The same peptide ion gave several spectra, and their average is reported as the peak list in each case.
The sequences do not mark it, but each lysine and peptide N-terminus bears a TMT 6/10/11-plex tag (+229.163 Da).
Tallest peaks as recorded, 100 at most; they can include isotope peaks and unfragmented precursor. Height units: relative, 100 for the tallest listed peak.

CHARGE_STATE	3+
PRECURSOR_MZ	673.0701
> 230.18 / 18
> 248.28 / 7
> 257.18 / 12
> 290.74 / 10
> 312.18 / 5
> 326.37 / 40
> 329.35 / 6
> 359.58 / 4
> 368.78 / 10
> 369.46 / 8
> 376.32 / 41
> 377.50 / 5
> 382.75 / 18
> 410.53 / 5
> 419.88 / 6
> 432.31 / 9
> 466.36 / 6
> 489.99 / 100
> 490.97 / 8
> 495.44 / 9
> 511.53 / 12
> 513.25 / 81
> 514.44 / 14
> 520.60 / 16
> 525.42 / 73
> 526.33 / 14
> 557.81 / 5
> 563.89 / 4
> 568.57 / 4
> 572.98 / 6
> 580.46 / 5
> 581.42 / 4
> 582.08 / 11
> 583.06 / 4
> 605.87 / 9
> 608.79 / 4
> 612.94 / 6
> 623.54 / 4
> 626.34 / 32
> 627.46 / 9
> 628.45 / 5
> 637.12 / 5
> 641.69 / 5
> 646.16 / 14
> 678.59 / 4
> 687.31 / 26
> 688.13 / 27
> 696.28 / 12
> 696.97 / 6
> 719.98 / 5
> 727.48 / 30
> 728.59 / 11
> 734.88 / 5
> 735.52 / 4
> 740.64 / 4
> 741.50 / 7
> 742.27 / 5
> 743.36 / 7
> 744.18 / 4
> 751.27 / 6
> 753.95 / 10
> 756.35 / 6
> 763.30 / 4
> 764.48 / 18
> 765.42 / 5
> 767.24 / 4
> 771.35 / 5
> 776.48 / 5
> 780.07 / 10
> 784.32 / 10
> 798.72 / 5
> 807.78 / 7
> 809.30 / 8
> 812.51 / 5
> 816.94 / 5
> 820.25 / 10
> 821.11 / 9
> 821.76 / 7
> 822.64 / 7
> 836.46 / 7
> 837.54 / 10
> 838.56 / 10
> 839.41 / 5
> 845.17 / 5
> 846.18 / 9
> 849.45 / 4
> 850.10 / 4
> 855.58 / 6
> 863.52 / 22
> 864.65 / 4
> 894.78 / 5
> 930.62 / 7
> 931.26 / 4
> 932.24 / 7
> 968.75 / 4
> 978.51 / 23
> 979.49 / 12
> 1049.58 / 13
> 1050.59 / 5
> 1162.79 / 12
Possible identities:
1. VHNAIVDALQTLHK | 99%
Modified residues: only the fixed ones | Calculated mass: 2016.1886 Da | Order not fixed by the main ion series: none
Fragment matches: 376.32 (y_1+), 513.25 (y_2+), 257.18 (y_2++), 626.34 (y_3+), 727.48 (y_4+), 855.58 (y_5+), 968.75 (y_6+), 520.60 (y_7++), 776.48 (y_12++), 845.17 (y_13++), 329.35 (b_1+), 466.36 (b_2+), 580.46 (b_3+), 290.74 (b_3++), 326.37 (b_4++), 764.48 (b_5+), 382.75 (b_5++), 863.52 (b_6+), 432.31 (b_6++), 978.51 (b_7+), 489.99 (b_7++), 1049.58 (b_8+), 525.42 (b_8++), 1162.79 (b_9+), 582.08 (b_9++), 646.16 (b_10++), 696.28 (b_11++), 837.54 (y_5-H2O+), 838.56 (y_5-NH3+), 377.50 (y_1+ iso1), 514.44 (y_2+ iso1), 728.59 (y_4+ iso1), 765.42 (b_5+ iso1), 839.41 (y_5-NH3+ iso1), 864.65 (b_6+ iso1), 979.49 (b_7+ iso1), 1050.59 (b_8+ iso1)

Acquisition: In terms of species, the sample is from Zea mays. Frag. method: CID. The fragment scans are low resolution (about ±0.5 m/z).